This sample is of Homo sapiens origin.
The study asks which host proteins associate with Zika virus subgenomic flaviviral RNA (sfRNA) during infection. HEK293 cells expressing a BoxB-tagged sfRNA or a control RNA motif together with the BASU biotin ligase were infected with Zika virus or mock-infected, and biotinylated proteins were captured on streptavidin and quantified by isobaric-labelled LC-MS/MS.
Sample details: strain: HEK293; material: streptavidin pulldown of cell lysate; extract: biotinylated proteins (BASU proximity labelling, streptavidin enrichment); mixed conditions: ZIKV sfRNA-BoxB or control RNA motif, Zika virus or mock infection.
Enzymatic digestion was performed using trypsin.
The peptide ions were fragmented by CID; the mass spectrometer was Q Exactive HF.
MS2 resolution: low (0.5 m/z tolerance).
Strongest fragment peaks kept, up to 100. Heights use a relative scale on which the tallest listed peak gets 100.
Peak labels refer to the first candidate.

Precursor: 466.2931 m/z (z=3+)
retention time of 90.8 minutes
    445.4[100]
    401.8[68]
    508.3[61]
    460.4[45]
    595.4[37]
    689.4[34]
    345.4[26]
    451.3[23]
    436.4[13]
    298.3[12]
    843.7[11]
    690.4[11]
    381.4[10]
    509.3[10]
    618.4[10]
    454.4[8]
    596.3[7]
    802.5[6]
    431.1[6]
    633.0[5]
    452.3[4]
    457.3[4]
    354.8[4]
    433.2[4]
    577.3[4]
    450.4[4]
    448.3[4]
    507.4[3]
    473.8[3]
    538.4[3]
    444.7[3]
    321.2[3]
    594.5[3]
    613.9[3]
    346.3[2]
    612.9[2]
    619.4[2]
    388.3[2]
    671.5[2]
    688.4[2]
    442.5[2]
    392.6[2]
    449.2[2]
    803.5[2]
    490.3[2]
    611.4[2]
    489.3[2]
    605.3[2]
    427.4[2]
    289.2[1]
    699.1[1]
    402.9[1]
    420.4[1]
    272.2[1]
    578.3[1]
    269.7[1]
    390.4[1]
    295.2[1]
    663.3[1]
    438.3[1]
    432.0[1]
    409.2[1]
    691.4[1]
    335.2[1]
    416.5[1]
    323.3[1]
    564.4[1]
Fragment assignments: 451.3 = y1 +K[TMTpro]; 508.3 = y2 +G; 595.4 = y3 +S; 298.3 = y3^2; 354.8 = y4^2 +L; 618.4 = b3 +[TMTpro]-AIE; 689.4 = b4 +A; 345.4 = b4^2; 802.5 = b5 +L; 401.8 = b5^2; 445.4 = b6^2 +S; 473.8 = b7^2 +G; 577.3 = y3-H2O; 381.4 = y5-H2O^2; 436.4 = b6-H2O^2; 460.4 = parent-H2O^3; 452.3 = y1+i; 509.3 = y2+i; 578.3 = y3-H2O+i; 596.3 = y3+i; 619.4 = b3+i; 690.4 = b4+i; 803.5 = b5+i
Candidate sequences:
  [TMTpro]-AIEALSGK[TMTpro] (99%)
Modifications: a TMTpro tag on the N-terminus and a TMTpro tag on K8
Formula: C50[13C]14H111N11[15N]4O18
Matched intensity: 82%
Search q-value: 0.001
Protein match: Insulin-like growth factor 2 mRNA-binding protein 3 (IGF2BP3, O00425)
Residues: 53-60
Precursor neutral mass: 1395.857 Da
Stretches of unproven order: A1-E3